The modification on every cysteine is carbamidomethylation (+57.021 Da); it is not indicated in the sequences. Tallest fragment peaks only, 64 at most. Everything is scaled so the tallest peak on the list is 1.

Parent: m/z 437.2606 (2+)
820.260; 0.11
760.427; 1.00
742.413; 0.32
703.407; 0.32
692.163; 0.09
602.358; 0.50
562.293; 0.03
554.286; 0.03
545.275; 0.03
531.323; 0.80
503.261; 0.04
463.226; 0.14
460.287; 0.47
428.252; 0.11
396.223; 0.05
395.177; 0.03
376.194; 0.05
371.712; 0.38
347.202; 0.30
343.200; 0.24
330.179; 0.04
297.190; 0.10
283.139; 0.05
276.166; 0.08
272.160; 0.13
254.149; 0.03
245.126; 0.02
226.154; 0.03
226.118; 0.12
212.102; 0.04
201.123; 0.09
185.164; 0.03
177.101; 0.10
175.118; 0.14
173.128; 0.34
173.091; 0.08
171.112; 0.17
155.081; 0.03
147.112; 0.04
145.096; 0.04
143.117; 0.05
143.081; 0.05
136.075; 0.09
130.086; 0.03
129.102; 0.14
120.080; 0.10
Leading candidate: IGTAALATR (confidence 99%)
PTMs: none; Formula: C37H68N12O12; Calculated mass: 872.5080 Da; Precursor error: -1.5 ppm; Share of listed intensity explained: 74%; Neutral mass: 872.507 Da; Residues the ladder does not order: none
Fragment annotation:
m/z 760.43: y8
m/z 531.32: y5
m/z 602.36: y6
m/z 460.29: y4
m/z 371.71: y8-H2O++
m/z 703.41: y7
m/z 742.41: y8-H2O
m/z 347.20: y3
m/z 343.20: b4
m/z 171.11: b2
m/z 175.12: y1
m/z 272.16: b3
m/z 428.25: precursor-H2O++
m/z 276.17: y2
m/z 173.09: internal TA
m/z 143.12: a2
m/z 396.22: b5-H2O
m/z 143.08: internal AA
m/z 145.10: internal TA-CO
m/z 330.18: y3-NH3
m/z 254.15: b3-H2O
m/z 155.08: internal TA-H2O

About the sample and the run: The protein sample was treated with trypsin for digestion. Instrument: Q Exactive, HCD.